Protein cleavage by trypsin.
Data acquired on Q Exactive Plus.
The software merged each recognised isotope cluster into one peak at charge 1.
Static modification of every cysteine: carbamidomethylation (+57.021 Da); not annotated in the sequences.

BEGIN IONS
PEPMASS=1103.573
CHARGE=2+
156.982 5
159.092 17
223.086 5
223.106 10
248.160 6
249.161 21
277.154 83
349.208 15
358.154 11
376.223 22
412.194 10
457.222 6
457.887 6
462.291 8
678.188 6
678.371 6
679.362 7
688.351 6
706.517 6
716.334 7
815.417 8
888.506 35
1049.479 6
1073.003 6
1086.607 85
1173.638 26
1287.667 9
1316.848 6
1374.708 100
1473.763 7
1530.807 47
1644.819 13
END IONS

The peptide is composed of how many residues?
20 residues.

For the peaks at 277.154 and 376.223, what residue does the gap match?
Between the peaks lies a gap of 99.069, matching valine (V), for which the residue mass is 99.068.

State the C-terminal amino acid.
Lysine, symbol K.

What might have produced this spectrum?
IYVWNGVSNSPTPLSEITTK 99%

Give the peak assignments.
159.09 [immonium W] | 248.16 [y(2)] | 249.16 [a(2)] | 277.15 [b(2)] | 349.21 [y(3)] | 376.22 [b(3)] | 457.22 [int. VWNG] | 462.29 [y(4)] | 678.37 [y(6)] | 716.33 [b(6)-NH3] | 815.42 [b(7)-NH3] | 888.51 [y(8)] | 1086.61 [y(10)] | 1173.64 [y(11)] | 1287.67 [y(12)] | 1374.71 [y(13)] | 1473.76 [y(14)] | 1530.81 [y(15)] | 1644.82 [y(16)]

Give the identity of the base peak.
Identity of m/z 1374.708: y(13) - the last 13 residues (SNSPTPLSEITTK), charge 1+.